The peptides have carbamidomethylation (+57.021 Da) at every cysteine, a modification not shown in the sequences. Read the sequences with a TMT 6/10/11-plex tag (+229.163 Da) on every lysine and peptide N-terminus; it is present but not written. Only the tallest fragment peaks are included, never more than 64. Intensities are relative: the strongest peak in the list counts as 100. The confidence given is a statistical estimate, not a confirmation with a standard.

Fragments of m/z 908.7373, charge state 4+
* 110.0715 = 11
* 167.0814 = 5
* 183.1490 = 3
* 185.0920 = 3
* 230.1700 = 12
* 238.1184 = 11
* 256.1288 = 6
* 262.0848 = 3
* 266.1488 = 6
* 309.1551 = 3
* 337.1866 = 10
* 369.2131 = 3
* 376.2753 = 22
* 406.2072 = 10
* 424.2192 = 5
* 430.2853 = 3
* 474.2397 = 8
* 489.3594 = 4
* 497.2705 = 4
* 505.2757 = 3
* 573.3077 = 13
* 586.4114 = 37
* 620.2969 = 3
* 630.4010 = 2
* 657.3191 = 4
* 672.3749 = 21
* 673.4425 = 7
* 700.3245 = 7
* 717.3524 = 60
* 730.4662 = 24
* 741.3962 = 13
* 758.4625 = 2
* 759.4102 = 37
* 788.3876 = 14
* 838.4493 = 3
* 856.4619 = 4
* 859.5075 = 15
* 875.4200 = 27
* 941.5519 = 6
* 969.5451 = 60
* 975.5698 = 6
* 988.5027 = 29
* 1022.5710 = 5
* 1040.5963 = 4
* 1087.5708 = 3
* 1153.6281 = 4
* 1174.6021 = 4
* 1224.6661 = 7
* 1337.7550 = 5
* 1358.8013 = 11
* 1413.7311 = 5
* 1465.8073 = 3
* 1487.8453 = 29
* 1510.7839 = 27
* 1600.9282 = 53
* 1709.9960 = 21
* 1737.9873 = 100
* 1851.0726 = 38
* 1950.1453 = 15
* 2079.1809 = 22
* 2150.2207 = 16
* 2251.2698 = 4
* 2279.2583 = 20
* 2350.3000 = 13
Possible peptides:
#1 DEVVSPLPSALQGPSGSLSAPPAASVISAPPSSSSR (confidence 0.99)
Mods: only the fixed ones
Molecular formula: C154[13C]4H260N41[15N]O55
Calculated monoisotopic mass: 3630.8944 Da
Precursor mass error: +7.1 ppm
Matched intensity: 45%
Protein: 7SK snRNA methylphosphate capping enzyme (MEPCE, Q7L2J0)
Location: 326-361
Residues whose order the peaks leave open: D1-E2, P8-S9, G13-A20, P22-A24, P31-R36
Fragment matches:
620.2969	y6
717.3524	y7
788.3876	y8
875.4200	y9
988.5027	y10
1087.5708	y11
1174.6021	y12
1413.7311	y15
1510.7839	y16
474.2397	b2
573.3077	b3
672.3749	b4
759.4102	b5
856.4619	b6
969.5451	b7
1153.6281	b9
1224.6661	b10
1337.7550	b11
1465.8073	b12
700.3245	y7-NH3
741.3962	b5-H2O
838.4493	b6-H2O
941.5519	a7
238.1184	PSA-H2O internal
256.1288	PSA internal
266.1488	APP internal
337.1866	APPA internal
369.2131	LPSA internal
424.2192	PPAAS internal
497.2705	PSALQ internal
230.1700	tag ion

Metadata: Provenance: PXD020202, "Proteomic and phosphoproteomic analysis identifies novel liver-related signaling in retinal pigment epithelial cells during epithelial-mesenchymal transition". The sample material stems from Homo sapiens. Sample conditions: strain: hiPSC-derived retinal pigment epithelium (from IMR-90 fibroblast iPSCs); material: cells. Protease: trypsin. Tandem mass spectra were obtained on Q Exactive. These are deconvoluted peaks, so an ion of higher charge, the precursor included, can appear at its 1+ m/z.